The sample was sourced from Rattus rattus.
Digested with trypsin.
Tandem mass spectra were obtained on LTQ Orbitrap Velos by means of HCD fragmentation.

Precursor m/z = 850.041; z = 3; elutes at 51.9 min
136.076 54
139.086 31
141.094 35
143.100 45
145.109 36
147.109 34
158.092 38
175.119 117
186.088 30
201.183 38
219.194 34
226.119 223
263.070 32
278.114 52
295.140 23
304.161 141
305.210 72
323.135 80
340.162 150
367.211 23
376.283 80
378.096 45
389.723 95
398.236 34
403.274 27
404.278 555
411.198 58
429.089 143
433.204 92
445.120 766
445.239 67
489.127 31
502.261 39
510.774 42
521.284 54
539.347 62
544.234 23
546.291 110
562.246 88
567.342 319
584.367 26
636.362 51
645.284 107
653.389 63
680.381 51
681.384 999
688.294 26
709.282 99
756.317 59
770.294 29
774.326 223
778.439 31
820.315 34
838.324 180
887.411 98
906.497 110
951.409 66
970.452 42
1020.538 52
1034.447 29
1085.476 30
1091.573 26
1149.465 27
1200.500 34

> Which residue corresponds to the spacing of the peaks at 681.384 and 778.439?
That is a gap of 97.055, so it matches proline (P) (residue mass 97.053).

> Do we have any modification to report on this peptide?
Yes. Modification(s): an iTRAQ 8-plex tag on the N-terminus, oxidation on M11 and oxidation on M14.

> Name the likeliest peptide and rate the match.
(itraq8)-VYNPQNAEDDM(ox)IEM(ox)EEER, confident, 99%

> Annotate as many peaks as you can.
175.119 -> y1; 304.161 -> y2; 433.204 -> y3; 562.246 -> y4; 709.282 -> y5; 838.324 -> y6; 951.409 -> y7; 404.278 -> b1; 567.342 -> b2; 681.384 -> b3; 778.439 -> b4; 906.497 -> b5; 1020.538 -> b6; 1091.573 -> b7; 158.092 -> y1-NH3; 544.234 -> y4-H2O; 645.284 -> y5-CH4SO; 774.326 -> y6-CH4SO; 820.315 -> y6-H2O; 887.411 -> y7-CH4SO; 1034.447 -> y8-CH4SO; 1149.465 -> y9-CH4SO; 376.283 -> a1; 539.347 -> a2; 653.389 -> a3; 186.088 -> int NA; 226.119 -> int PQ; 263.070 -> int DM(ox); 278.114 -> int YN; 340.162 -> int NPQ; 378.096 -> int DDM(ox); 411.198 -> int PQNA; 136.076 -> Imm-Y; 305.210 -> tag ion

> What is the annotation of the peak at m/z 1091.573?
At m/z 1091.573 the ion is b7, which denotes the first 7 residues (VYNPQNA), charge 1+.

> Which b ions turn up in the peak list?
b1, b2, b3, b4, b5, b6 and b7.

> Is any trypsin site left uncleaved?
None present.

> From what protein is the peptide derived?
Nucleobindin-2 (Nucb2, Q9JI85, Rattus norvegicus), residues 277 to 294.